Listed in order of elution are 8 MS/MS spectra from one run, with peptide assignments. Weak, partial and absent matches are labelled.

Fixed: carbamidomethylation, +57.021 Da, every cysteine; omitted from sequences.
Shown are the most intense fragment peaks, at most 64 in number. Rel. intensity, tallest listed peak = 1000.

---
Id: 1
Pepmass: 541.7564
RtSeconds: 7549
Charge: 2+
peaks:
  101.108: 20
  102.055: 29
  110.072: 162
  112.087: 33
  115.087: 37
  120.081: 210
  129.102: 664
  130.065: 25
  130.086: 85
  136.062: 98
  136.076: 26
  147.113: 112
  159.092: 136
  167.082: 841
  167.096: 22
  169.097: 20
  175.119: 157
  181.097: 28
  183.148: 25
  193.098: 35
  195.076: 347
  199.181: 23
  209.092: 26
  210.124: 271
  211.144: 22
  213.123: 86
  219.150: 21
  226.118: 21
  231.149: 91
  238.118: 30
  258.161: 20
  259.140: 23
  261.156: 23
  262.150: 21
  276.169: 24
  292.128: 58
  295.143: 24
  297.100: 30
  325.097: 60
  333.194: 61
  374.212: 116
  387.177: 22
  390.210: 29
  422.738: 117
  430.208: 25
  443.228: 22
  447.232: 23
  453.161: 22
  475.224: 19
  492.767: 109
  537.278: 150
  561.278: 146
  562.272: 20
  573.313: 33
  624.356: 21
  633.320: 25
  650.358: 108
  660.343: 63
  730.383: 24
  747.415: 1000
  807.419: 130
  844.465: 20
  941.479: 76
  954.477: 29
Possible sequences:
- AS(ph)PPLFQSR: secure
Theoretical neutral mass: 1081.4958 Da
Residues whose order the peaks leave open: A1-S2
Annotation: 747.415 y6, 120.081 imm(F), 175.119 y1, 537.278 y4, 422.738 y7 2+, 374.212 y6 2+, 492.767 p-H3PO4 2+, 650.358 y5, 112.087 imm(R-NH3), 238.118 b3-H3PO4, 390.210 y3, 730.383 y6-NH3, 262.150 y2, 844.465 y7

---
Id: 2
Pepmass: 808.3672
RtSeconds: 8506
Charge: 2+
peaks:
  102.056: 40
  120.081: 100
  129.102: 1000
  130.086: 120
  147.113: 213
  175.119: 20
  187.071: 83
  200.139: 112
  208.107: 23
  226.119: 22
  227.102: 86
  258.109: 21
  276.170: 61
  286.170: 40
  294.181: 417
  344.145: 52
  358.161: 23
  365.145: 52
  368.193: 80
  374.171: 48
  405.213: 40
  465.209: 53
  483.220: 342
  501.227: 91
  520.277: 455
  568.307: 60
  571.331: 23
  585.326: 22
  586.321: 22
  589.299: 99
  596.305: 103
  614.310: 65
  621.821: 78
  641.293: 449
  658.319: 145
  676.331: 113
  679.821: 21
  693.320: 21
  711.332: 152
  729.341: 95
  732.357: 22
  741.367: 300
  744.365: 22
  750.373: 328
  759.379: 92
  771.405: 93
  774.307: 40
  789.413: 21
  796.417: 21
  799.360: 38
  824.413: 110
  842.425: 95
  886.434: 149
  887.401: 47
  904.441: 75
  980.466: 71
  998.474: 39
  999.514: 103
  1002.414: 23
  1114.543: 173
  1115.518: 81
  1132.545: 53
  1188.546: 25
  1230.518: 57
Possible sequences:
- EGAKDIDISS(ph)PEFK: probable
Theoretical neutral mass: 1614.7178 Da
Residues whose order the peaks leave open: E1-G2, S9-S10, P11-E12
Annotation: 129.102 y1-H2O, 520.277 y4, 294.181 y2, 483.220 b5-H2O, 147.113 y1, 711.332 b7-H2O, 130.086 y1-NH3, 676.331 y6-H3PO4, 200.139 internal AK, 824.413 b8-H2O, 596.305 b6-H2O, 120.081 imm(F), 589.299 y5-H3PO4, 729.341 b7, 842.425 b8, 759.379 p-H3PO4 2+, 501.227 b5, 227.102 internal PE, 187.071 b2, 1115.518 y9, 368.193 b4-H2O, 904.441 y8-H3PO4, 614.310 b6, 276.170 y2-H2O, 1230.518 y10, 1132.545 y10-H3PO4, 344.145 internal DID, 374.171 internal PEF, 887.401 y7, 405.213 y3-H2O, 774.307 y6, 102.056 a1, 998.474 b10-H3PO4, 799.360 p-H2O 2+, 1002.414 y8, 586.321 a6, 258.109 b3, 789.413 y7-H3PO4, 679.821 y11 2+

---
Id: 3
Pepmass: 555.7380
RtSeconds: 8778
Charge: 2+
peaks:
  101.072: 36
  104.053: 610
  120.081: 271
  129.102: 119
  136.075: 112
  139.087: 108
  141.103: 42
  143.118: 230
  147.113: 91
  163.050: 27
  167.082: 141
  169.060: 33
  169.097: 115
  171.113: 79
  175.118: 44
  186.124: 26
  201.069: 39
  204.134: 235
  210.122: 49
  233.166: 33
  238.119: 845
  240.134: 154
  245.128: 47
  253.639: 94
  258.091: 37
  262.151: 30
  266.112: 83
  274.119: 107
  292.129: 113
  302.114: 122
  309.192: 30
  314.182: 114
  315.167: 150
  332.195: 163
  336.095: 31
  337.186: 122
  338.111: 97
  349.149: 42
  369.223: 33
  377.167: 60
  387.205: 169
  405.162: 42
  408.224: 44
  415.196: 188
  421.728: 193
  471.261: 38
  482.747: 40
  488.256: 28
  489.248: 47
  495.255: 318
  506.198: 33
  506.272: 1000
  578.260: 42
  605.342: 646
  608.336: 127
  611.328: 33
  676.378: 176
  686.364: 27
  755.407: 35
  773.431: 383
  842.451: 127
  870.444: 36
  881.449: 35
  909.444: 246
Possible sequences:
- MS(ph)GFIYQGK: secure
Theoretical neutral mass: 1109.4617 Da
Residues whose order the peaks leave open: M1-G3
Annotation: 104.053 imm(M), 495.255 y4, 120.081 imm(F), 204.134 y2, 332.195 y3, 315.167 y3-NH3, 608.336 y5, 129.102 y1-H2O, 314.182 y3-H2O, 136.075 imm(Y), 147.113 y1, 349.149 internal YQG, 405.162 b4-H3PO4, 201.069 b2-H3PO4, 258.091 b3-H3PO4, 101.072 imm(Q), 755.407 y6, 881.449 y8-H3PO4, 186.124 y2-H2O

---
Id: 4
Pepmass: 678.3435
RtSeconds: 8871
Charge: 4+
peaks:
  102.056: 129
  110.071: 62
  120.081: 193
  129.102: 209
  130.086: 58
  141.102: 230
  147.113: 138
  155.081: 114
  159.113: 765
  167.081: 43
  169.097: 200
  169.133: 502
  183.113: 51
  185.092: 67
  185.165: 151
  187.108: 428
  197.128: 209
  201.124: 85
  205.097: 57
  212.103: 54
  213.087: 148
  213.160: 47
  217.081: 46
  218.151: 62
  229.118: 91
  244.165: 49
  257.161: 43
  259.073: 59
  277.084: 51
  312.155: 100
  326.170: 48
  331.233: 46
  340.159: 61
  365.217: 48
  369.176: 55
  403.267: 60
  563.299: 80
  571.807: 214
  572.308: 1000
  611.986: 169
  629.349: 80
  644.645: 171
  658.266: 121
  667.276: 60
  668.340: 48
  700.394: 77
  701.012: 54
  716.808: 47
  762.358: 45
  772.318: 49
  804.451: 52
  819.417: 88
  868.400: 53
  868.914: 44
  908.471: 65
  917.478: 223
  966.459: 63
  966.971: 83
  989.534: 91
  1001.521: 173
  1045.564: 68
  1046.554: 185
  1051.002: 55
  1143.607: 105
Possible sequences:
- SVIDPVPAPVGDSHVDGAAKS(ph)LDKQK: probable
Theoretical neutral mass: 2709.3375 Da
Residues whose order the peaks leave open: S1-V2, I3-A8, P9-V10, G11-D23, K24-Q25
Annotation: 159.113 a2, 187.108 b2, 917.478 y18-H3PO4 2+, 571.807 y11-H3PO4 2+, 129.102 y1-H2O, 169.097 b2-H2O, 1001.521 y20-H3PO4 2+, 644.645 y18 3+, 147.113 y1, 312.155 internal DPV, 819.417 y16-H3PO4 2+, 700.394 y6-H3PO4, 966.459 y18 2+, 110.071 imm(H), 403.267 y3, 130.086 y1-NH3, 369.176 internal PVGD, 868.400 y16 2+, 365.217 internal PVPA, 326.170 internal IDP, 257.161 y2-H2O

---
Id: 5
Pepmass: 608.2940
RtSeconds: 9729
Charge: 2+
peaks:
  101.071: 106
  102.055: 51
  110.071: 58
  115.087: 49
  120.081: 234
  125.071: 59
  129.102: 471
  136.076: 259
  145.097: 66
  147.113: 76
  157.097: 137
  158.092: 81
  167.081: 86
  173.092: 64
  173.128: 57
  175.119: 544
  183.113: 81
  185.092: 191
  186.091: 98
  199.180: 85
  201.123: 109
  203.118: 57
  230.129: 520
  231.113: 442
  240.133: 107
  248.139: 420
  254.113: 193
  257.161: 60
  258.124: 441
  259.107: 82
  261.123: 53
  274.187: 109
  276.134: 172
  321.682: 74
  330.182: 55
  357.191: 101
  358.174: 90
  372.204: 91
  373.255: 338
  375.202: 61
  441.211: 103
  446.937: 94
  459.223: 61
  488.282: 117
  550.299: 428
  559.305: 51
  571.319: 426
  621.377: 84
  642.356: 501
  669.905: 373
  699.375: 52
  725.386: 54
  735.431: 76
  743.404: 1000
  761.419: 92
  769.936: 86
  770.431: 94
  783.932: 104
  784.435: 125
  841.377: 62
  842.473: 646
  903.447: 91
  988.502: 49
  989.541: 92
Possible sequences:
- QFVTAT(ph)DVVR: secure
Theoretical neutral mass: 1214.5697 Da
Residues whose order the peaks leave open: Q1-F2, T4-T6
Annotation: 743.404 y7-H3PO4, 842.473 y8-H3PO4, 175.119 y1, 642.356 y6-H3PO4, 258.124 b2-H2O, 571.319 y5-H3PO4, 248.139 a2, 373.255 y3, 120.081 imm(F), 276.134 b2, 488.282 y4, 201.123 internal VT, 274.187 y2, 101.071 a1, 357.191 b3-H2O, 989.541 y9-H3PO4, 372.204 y7-H3PO4 2+, 358.174 b3-NH3, 259.107 b2-NH3, 183.113 internal VT-H2O, 158.092 y1-NH3, 321.682 y6-H3PO4 2+, 145.097 internal TA-CO, 173.092 internal TA, 841.377 y7, 375.202 b3, 459.223 b4-NH3, 257.161 y2-NH3, 173.128 internal VT-CO, 559.305 p-H3PO4 2+

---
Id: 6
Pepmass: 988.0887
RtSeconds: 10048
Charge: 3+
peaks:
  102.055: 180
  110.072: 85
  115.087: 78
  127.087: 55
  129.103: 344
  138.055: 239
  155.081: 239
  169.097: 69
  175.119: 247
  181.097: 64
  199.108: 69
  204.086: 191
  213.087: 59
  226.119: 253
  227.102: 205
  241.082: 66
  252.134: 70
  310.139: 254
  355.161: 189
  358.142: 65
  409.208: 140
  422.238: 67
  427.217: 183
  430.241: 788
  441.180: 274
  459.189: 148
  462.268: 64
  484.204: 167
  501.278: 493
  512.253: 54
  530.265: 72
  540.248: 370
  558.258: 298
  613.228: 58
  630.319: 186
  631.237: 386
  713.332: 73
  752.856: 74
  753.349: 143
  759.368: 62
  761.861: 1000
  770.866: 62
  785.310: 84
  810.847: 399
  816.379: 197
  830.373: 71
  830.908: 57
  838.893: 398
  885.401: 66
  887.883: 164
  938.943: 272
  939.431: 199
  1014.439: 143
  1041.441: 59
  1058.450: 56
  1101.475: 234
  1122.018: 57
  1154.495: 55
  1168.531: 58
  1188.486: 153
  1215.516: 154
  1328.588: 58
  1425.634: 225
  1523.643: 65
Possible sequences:
- MPETVPQEEM(ox)PGPPLNSES(ph)GEEAPTGR: probable
Theoretical neutral mass: 2961.2409 Da
Residues whose order the peaks leave open: M1-E3, P6-E9, P11-G12, P14-S19, P24-G26
Annotation: 761.861 y15-H3PO4 2+, 430.241 y4, 501.278 y5, 810.847 y15 2+, 838.893 y17-H3PO4 2+, 631.237 internal PQEEM(ox), 540.248 b5-H2O, 558.258 b5, 441.180 b4-H2O, 226.119 internal PQ, 175.119 y1, 155.081 internal PG, 1101.475 y11-H3PO4, 1425.634 y14-H3PO4, 227.102 internal PE, 816.379 y8, 355.161 internal PQE, 630.319 y6, 427.217 internal PETV, 102.055 imm(E), 484.204 internal PQEE, 887.883 y17 2+, 1215.516 y12-H3PO4, 1188.486 b10, 459.189 b4, 1014.439 y10-H3PO4, 713.332 y14-H3PO4 2+, 530.265 a5, 252.134 internal PGP, 169.097 internal AP, 199.108 internal PT, 422.238 internal PPLN, 885.401 y9-H3PO4, 358.142 b3, 1523.643 y14, 462.268 internal PGPPL, 181.097 internal PT-H2O, 759.368 y7, 1041.441 b9, 1328.588 y13-H3PO4, 127.087 internal PG-CO

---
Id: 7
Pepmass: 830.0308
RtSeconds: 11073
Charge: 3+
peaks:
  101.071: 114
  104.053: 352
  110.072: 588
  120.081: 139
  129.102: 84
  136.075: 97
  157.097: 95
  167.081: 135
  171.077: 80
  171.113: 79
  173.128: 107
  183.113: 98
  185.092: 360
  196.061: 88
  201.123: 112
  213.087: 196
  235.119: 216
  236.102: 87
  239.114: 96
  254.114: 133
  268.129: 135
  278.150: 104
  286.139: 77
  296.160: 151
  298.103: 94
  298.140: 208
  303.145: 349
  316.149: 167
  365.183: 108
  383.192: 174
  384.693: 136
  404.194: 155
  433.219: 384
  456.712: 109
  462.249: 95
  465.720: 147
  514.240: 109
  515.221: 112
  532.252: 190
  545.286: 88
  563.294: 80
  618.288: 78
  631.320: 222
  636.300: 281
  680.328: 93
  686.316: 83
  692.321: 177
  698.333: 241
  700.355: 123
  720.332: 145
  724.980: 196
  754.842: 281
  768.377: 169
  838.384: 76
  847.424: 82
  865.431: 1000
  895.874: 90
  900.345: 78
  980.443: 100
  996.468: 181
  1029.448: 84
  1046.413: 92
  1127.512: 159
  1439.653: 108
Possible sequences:
- LSDPPTSPSS(ph)PSQMMPHVQTHF: probable
Theoretical neutral mass: 2487.0600 Da
Residues whose order the peaks leave open: L1-S2, P4-S7, P8-S10, P11-Q13, H21-F22
Annotation: 865.431 y7, 110.072 imm(H), 433.219 y7 2+, 185.092 internal SP, 104.053 imm(M), 303.145 y2, 754.842 y13-H3PO4 2+, 698.333 b7, 631.320 y5, 235.119 internal PH, 298.140 b3-H2O, 213.087 internal DP, 724.980 y19 3+, 532.252 y4, 996.468 y8, 383.192 internal PPTS, 768.377 y6, 316.149 b3, 1127.512 y9, 404.194 y3, 296.160 internal PPT, 720.332 y12 2+, 120.081 imm(F), 384.693 y6 2+, 268.129 internal PTS-H2O, 167.081 internal SP-H2O, 700.355 internal PHVQTH, 101.071 imm(Q), 201.123 b2, 515.221 y4-NH3, 514.240 y4-H2O, 1439.653 y12, 173.128 a2, 278.150 internal PPT-H2O, 183.113 b2-H2O, 239.114 internal TH, 462.249 internal PHVQ, 157.097 internal SP-CO, 680.328 b7-H2O, 895.874 y15 2+, 847.424 y7-H2O, 563.294 internal PHVQT, 286.139 internal PTS

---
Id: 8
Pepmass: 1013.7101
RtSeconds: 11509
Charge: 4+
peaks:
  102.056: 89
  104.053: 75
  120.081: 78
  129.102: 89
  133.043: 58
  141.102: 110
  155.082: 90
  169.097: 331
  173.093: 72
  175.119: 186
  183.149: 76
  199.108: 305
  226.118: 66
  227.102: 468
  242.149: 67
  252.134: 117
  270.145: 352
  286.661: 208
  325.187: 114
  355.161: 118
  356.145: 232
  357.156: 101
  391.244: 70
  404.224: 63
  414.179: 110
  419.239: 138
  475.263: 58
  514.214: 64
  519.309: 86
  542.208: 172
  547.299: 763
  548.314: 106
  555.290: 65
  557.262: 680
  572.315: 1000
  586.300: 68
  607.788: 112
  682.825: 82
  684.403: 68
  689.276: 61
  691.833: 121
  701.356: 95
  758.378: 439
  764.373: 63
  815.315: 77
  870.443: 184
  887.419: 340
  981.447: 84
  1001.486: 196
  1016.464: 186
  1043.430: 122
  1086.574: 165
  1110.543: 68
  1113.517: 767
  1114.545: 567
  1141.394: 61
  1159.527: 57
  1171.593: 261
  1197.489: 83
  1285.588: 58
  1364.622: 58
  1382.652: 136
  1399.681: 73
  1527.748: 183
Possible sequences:
- RYVEPPEM(ox)IGPMLPEQFS(ph)DEVEPATPEEGEPATQR: uncertain
- RYVEPPEMIGPM(ox)LPEQFS(ph)DEVEPATPEEGEPATQR: outside chance
- RY(ph)VEPPEM(ox)IGPMLPEQFSDEVEPATPEEGEPATQR: outside chance
Same sequence; the site is what is uncertain.
Annotation for the leading candidate: 572.315 y5, 1113.517 y10, 557.262 y10 2+, 227.102 internal EP, 758.378 y7, 270.145 internal PAT, 887.419 y8, 169.097 internal PA, 199.108 internal TP, 356.145 internal PEE, 286.661 y5 2+, 175.119 y1, 1016.464 y9, 542.208 internal PEEGE, 419.239 b3, 1382.652 y13, 691.833 y13 2+, 355.161 internal PEQ, 252.134 internal PAT-H2O, 607.788 y11 2+, 141.102 internal PA-CO, 701.356 y6, 155.082 internal GP, 102.056 imm(E), 682.825 y13-H2O 2+, 120.081 imm(F), 104.053 imm(M), 173.093 internal AT, 391.244 a3, 555.290 y5-NH3, 404.224 y3, 475.263 y4

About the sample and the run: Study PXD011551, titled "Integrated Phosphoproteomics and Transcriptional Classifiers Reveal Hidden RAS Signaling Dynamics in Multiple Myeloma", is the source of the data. The sample derives from Homo sapiens. Experimental condition: health: multiple myeloma; strain: AMO-1; extract: phosphopeptide enrichment (Fe3+-IMAC). Enzyme used for proteolysis: trypsin. Instrument = Q Exactive Plus; fragmentation = HCD.